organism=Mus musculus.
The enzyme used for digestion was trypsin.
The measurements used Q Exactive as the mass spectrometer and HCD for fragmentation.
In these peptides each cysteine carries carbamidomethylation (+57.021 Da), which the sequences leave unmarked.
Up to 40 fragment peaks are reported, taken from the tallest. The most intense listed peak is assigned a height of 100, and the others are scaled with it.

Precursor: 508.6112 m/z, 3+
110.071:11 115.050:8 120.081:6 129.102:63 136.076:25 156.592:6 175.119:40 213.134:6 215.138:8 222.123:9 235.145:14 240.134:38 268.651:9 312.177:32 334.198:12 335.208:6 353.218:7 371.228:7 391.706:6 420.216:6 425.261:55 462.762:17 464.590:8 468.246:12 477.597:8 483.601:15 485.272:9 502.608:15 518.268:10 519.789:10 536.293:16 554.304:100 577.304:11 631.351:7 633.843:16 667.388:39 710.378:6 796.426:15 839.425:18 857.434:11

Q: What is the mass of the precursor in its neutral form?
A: 1522.812 Da, obtained as 3 × (m/z − 1.00728).

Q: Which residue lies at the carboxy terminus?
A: Arginine (R).

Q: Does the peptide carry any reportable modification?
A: Yes. To report: a diglycine remnant of ubiquitin on K5.

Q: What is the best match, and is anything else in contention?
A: EKIDK(+114.04)EIELHR, 99%

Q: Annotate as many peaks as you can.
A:
110.071  imm(H)
156.592  y2²⁺
175.119  y1
213.134  y3²⁺
240.134  b2-H2O
268.651  y4-H2O²⁺
312.177  y2
334.198  y5²⁺
353.218  b3-H2O
371.228  b3
420.216  b6-H2O²⁺
425.261  y3
468.246  b4-H2O
485.272  int(K(+114.04)EI)
502.608  parent-H2O³⁺
519.789  y7²⁺
536.293  y4-H2O
554.304  y4
577.304  y8²⁺
633.843  y9²⁺
667.388  y5
710.378  b5-H2O
796.426  y6
839.425  b6-H2O
857.434  b6